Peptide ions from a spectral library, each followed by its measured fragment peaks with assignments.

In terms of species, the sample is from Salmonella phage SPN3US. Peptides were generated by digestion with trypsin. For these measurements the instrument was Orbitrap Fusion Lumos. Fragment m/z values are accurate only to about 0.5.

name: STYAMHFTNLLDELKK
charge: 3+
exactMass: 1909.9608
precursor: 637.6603
|ProductMz|norm. int.|Ion|
|---|---|---|
|862.51|999||
|129.24|980|y1-H2O|
|136.25|979|imm. Y|
|632.30|751|y5|
|745.50|708|y6|
|161.10|689|a2|
|116.21|685||
|643.37|619||
|143.19|576||
|679.66|551|y11++|
|189.20|542|b2|
|780.93|396||
|110.18|389|imm. H|
|275.24|371|y2|
|147.12|368|y1|
|130.12|328||
|173.23|324||
|644.36|310||
|797.43|305||
|517.38|286|y4|
|269.21|286||
|633.38|284|y5 13C|
|388.34|263|y3|
|120.23|263|imm. F|
|746.46|259|y6 13C|
|714.46|248||
|284.18|246||
|340.25|240||
|322.38|230||
|1073.64|225|y9|
|358.18|220||
|861.75|219||
|715.45|213||
|104.19|212|imm. M|
|285.14|211||
|853.55|209||
|301.27|208||
|244.14|191||
|518.45|191||
|539.37|191||
|375.28|190||
|503.31|190||
|334.20|184|b3-H2O|
|199.19|183||
|242.27|176||
|475.39|175||
|187.18|174||
|972.62|174|y8|
|216.23|173||
|559.26|173||
|946.56|171||
|227.17|167||
|670.67|166||
|171.22|165||
|645.38|165||
|316.38|165||
|1221.72|165||
|744.77|163||
|383.22|162||
|245.14|159||
|512.35|158||
|258.19|158|y2-NH3|
|243.21|158||
|734.38|156||
//
Certainty: 0.99